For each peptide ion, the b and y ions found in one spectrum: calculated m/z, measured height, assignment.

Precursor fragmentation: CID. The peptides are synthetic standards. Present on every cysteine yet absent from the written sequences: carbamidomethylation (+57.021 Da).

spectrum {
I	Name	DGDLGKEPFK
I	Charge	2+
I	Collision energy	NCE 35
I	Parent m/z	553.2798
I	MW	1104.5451
173.056 [20] = b2, 288.083 [220] = b3, 294.181 [30] = y2, 353.200 [10] = y6²⁺, 391.234 [260] = y3, 401.167 [40] = b4, 409.742 [380] = y7²⁺, 458.188 [60] = b5, 467.256 [100] = y8²⁺, 495.766 [999] = y9²⁺,
520.277 [80] = y4, 586.283 [30] = b6, 648.372 [60] = y5, 705.393 [470] = y6, 715.326 [190] = b7, 812.378 [20] = b8, 818.477 [130] = y7, 933.504 [10] = y8, 959.447 [90] = b9
}

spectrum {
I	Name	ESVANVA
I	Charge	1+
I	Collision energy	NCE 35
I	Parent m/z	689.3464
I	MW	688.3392
303.166 [33] = y3, 316.150 [11] = b3, 374.203 [33] = y4, 387.187 [22] = b4, 473.272 [33] = y5, 501.230 [141] = b5, 600.299 [999] = b6
}

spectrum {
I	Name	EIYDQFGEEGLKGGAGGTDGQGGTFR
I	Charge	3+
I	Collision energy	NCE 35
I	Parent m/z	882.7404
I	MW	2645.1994
322.187 [30] = y2, 406.197 [20] = b3, 419.196 [20] = y8²⁺, 423.235 [30] = y3, 469.720 [20] = y9²⁺, 480.257 [90] = y4, 498.231 [50] = y10²⁺, 521.224 [50] = b4, 526.741 [90] = y11²⁺, 537.278 [270] = y5,
562.260 [60] = y12²⁺, 590.771 [50] = y13²⁺, 619.281 [120] = y14²⁺, 649.283 [50] = b5, 665.337 [80] = y6, 683.329 [390] = y15²⁺, 705.333 [30] = b12²⁺, 722.358 [300] = y7, 733.844 [60] = b13²⁺, 739.871 [100] = y16²⁺,
762.354 [70] = b14²⁺, 768.382 [350] = y17²⁺, 796.351 [799] = b6, 797.873 [130] = b15²⁺, 826.384 [50] = b16²⁺, 832.903 [120] = y18²⁺, 837.385 [270] = y8, 853.373 [40] = b7, 854.894 [70] = b17²⁺, 897.424 [120] = y19²⁺,
905.418 [20] = b18²⁺, 925.935 [999] = y20²⁺, 938.433 [130] = y9, 962.932 [110] = b19²⁺, 982.415 [90] = b8, 991.442 [80] = b20²⁺, 995.454 [150] = y10, 999.469 [849] = y21²⁺, 1052.476 [410] = y11, 1055.472 [140] = b21²⁺,
1063.499 [230] = y22²⁺, 1083.982 [30] = b22²⁺, 1111.458 [90] = b9, 1112.493 [100] = b23²⁺, 1121.012 [400] = y23²⁺, 1123.513 [50] = y12, 1163.017 [50] = b24²⁺, 1168.479 [30] = b10, 1180.534 [20] = y13, 1202.544 [739] = y24²⁺,
1236.551 [40] = b25²⁺, 1237.556 [130] = y14, 1281.563 [110] = b11, 1409.658 [30] = b12, 1466.680 [30] = b13, 1594.738 [20] = b15
}

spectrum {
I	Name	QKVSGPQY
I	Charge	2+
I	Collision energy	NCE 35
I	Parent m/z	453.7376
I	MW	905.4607
182.081 [965] = y1, 222.134 [56] = b4²⁺, 257.161 [34] = b2, 299.171 [56] = b6²⁺, 310.140 [112] = y2, 356.229 [168] = b3, 363.201 [999] = b7²⁺, 389.708 [112] = y7²⁺, 407.193 [202] = y3, 443.261 [180] = b4,
464.214 [382] = y4, 500.283 [67] = b5, 551.246 [460] = y5, 597.336 [123] = b6, 650.314 [393] = y6, 725.394 [528] = b7, 778.409 [90] = y7
}

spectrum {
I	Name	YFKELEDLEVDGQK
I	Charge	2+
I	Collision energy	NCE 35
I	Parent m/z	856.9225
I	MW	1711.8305
311.139 [40] = b2, 332.193 [240] = y3, 439.234 [60] = b3, 447.220 [150] = y4, 546.288 [220] = y5, 568.277 [350] = b4, 675.331 [240] = y6, 681.361 [210] = b5, 691.330 [10] = b11²⁺, 701.857 [999] = y12²⁺,
775.391 [190] = y13²⁺, 783.870 [10] = b13²⁺, 788.415 [410] = y7, 810.403 [260] = b6, 903.442 [480] = y8, 925.430 [250] = b7, 1032.484 [559] = y9, 1038.514 [170] = b8, 1145.568 [699] = y10, 1167.557 [170] = b9,
1266.625 [190] = b10, 1274.611 [609] = y11, 1381.652 [400] = b11, 1402.706 [110] = y12, 1438.674 [10] = b12, 1566.732 [60] = b13
}

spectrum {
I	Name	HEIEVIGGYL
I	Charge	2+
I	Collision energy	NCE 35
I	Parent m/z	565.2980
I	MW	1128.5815
295.165 [90] = y2, 352.187 [30] = y3, 389.708 [10] = b7²⁺, 409.208 [180] = y4, 418.219 [90] = b8²⁺, 499.751 [999] = b9²⁺, 509.235 [799] = b4, 522.292 [150] = y5, 608.304 [170] = b5, 621.361 [20] = y6,
721.388 [330] = b6, 778.409 [70] = b7, 835.431 [360] = b8, 998.494 [140] = b9
}

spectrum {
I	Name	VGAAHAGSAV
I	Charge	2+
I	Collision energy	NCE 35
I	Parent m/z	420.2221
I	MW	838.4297
157.097 [120] = b2, 189.123 [130] = y2, 228.134 [50] = b3, 254.137 [10] = b6²⁺, 271.140 [20] = y6²⁺, 276.155 [30] = y3, 299.171 [40] = b4, 326.164 [30] = b8²⁺, 333.177 [60] = y4, 342.177 [120] = y8²⁺,
361.683 [559] = b9²⁺, 370.688 [120] = y9²⁺, 404.214 [110] = y5, 436.230 [110] = b5, 507.267 [90] = b6, 541.273 [70] = y6, 564.289 [100] = b7, 612.310 [140] = y7, 651.321 [240] = b8, 683.347 [380] = y8,
722.358 [999] = b9, 740.369 [470] = y9
}

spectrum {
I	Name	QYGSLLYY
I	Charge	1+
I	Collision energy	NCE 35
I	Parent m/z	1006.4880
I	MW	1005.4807
345.145 [34] = y2, 349.151 [34] = b3, 436.183 [22] = b4, 458.229 [34] = y3, 549.267 [123] = b5, 571.313 [22] = y4, 658.345 [22] = y5, 662.351 [427] = b6, 715.366 [45] = y6, 825.414 [999] = b7,
878.429 [34] = y7
}

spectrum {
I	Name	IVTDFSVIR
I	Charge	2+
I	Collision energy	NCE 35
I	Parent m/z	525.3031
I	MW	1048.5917
175.119 [21] = y1, 213.160 [273] = b2, 288.203 [42] = y2, 314.207 [42] = b3, 387.271 [32] = y3, 419.227 [74] = y7²⁺, 429.234 [42] = b4, 468.761 [11] = y8²⁺, 474.303 [116] = y4, 576.303 [42] = b5,
621.372 [95] = y5, 663.335 [11] = b6, 736.399 [84] = y6, 762.403 [11] = b7, 837.446 [999] = y7, 875.487 [21] = b8, 936.515 [21] = y8
}

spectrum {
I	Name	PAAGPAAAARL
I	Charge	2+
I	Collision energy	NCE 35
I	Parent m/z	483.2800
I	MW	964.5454
169.097 [137] = b2, 240.134 [98] = b3, 251.161 [20] = y5²⁺, 288.203 [39] = y2, 297.156 [157] = b4, 335.206 [59] = y7²⁺, 359.240 [78] = y3, 363.716 [39] = y8²⁺, 394.208 [78] = b5, 399.235 [59] = y9²⁺,
417.733 [725] = b10²⁺, 430.277 [157] = y4, 434.754 [59] = y10²⁺, 465.246 [999] = b6, 501.314 [118] = y5, 536.283 [39] = b7, 572.352 [20] = y6, 607.320 [39] = b8, 669.404 [353] = y7, 726.426 [235] = y8,
797.463 [450] = y9, 834.458 [137] = b10, 868.500 [78] = y10
}

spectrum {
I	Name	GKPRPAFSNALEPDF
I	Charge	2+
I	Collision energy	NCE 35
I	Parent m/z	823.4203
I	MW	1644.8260
281.113 [40] = y2, 378.166 [380] = y3, 439.278 [30] = b4, 507.209 [30] = y4, 513.778 [20] = b10²⁺, 570.320 [40] = b11²⁺, 607.367 [30] = b6, 634.841 [230] = b12²⁺, 683.367 [50] = b13²⁺, 691.330 [10] = y6,
730.862 [150] = y13²⁺, 740.881 [450] = b14²⁺, 754.436 [60] = b7, 794.910 [20] = y14²⁺, 805.373 [130] = y7, 841.468 [20] = b8, 892.405 [10] = y8, 955.511 [30] = b9, 1026.548 [70] = b10, 1139.632 [230] = b11,
1207.563 [30] = y11, 1268.675 [999] = b12, 1460.717 [20] = y13
}

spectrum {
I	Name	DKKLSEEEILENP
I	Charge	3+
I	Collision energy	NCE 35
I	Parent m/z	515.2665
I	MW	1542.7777
230.114 [20] = y2, 472.240 [10] = y4, 480.238 [90] = b8²⁺, 536.780 [30] = b9²⁺, 593.322 [120] = b10²⁺, 657.843 [170] = b11²⁺, 714.864 [999] = b12²⁺
}

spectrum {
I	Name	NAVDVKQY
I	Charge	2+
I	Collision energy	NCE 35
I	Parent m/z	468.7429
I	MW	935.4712
182.081 [280] = y1, 186.087 [270] = b2, 269.155 [20] = y4²⁺, 285.156 [569] = b3, 310.140 [70] = y2, 376.203 [40] = y6²⁺, 378.206 [330] = b7²⁺, 400.183 [130] = b4, 411.721 [50] = y7²⁺, 438.235 [220] = y3,
499.251 [110] = b5, 537.303 [140] = y4, 627.346 [70] = b6, 652.330 [999] = y5, 751.398 [759] = y6, 755.405 [280] = b7, 822.436 [10] = y7
}

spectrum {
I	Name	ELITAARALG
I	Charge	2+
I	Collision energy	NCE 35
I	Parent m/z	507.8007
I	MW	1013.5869
189.123 [50] = y2, 243.134 [190] = b2, 244.153 [30] = y5²⁺, 260.160 [30] = y3, 330.195 [50] = y7²⁺, 356.218 [150] = b3, 378.224 [30] = b7²⁺, 386.737 [90] = y8²⁺, 413.743 [230] = b8²⁺, 416.262 [180] = y4,
443.279 [30] = y9²⁺, 457.266 [290] = b4, 470.285 [999] = b9²⁺, 487.299 [490] = y5, 528.303 [100] = b5, 558.336 [280] = y6, 599.340 [60] = b6, 659.383 [589] = y7, 755.441 [70] = b7, 772.468 [230] = y8,
826.478 [320] = b8
}